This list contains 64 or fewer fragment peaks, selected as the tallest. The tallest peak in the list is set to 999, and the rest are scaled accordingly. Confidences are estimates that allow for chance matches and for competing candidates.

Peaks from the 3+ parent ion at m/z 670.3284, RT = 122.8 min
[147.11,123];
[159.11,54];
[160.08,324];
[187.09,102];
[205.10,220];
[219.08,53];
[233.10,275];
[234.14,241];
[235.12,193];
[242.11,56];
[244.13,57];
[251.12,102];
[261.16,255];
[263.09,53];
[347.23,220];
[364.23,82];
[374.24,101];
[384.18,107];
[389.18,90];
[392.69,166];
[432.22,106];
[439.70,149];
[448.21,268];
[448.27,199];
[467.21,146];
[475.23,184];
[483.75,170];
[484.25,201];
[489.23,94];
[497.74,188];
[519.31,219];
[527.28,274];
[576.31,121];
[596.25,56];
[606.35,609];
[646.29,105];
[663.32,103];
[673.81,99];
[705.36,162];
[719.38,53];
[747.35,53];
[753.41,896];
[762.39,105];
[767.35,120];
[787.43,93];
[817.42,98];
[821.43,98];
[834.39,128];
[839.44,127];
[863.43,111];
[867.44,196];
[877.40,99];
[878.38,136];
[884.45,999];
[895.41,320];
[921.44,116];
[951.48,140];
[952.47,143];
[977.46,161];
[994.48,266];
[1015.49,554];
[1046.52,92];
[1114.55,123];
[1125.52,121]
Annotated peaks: 147.11 y1+, 234.14 y2+, 347.23 y3+, 448.27 y4+, 519.31 y5+, 606.35 y6+, 753.41 y7+, 884.45 y8+, 1015.49 y9+, 1114.55 y10+, 867.44 y15++, 767.35 b6+, 384.18 b6++, 895.41 b7+, 448.21 b7++, 994.48 b8+, 497.74 b8++, 1125.52 b9+, 877.40 b7-H2O+, 878.38 b7-NH3+, 439.70 b7-NH3++, 977.46 b8-NH3+, 489.23 b8-NH3++, 235.12 internal-PH, 263.09 internal-MM, 719.38 internal-PHEKQV
Candidate: [+43.0058]-MTPHEKQVMMFSATLSK - 90% or MTPHEK[+43.0058]QVMMFSATLSK - 5%
Bonds covered: 12 of 16; Protein's organism: Homo sapiens; Precursor neutral mass: 2007.963 Da; Stretches of unproven order: M1-T2, P3-K6

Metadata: The sample analysed here came from Homo sapiens. The sample: strain: LoVo. Protein cleavage by trypsin. Frag. method: HCD.